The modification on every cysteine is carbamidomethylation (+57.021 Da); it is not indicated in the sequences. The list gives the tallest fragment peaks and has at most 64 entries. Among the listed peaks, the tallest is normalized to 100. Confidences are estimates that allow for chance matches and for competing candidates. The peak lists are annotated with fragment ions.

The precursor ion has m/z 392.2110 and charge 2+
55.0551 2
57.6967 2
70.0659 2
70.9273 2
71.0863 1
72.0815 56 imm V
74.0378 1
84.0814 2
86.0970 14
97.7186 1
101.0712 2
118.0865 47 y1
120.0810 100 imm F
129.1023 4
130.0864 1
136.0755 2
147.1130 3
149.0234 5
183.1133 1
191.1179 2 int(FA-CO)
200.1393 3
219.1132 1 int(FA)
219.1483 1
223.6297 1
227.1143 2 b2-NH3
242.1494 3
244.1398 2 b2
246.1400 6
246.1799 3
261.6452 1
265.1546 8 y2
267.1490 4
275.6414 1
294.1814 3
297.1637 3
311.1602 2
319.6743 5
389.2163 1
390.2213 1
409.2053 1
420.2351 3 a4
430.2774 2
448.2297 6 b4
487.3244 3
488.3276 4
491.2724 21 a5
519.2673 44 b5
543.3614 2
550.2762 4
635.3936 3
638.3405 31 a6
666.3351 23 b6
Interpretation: SRGFAFV
Match confidence: likely
Other contenders: -
Neutral mass: 782.407 Da

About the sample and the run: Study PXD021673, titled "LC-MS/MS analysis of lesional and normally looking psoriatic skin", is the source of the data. The origin of the sample is Homo sapiens. Experimental condition: material: healthy skin; clinical group: healthy volunteer. Proteolysis was carried out with trypsin. Note that the data were acquired on Q Exactive with HCD fragmentation.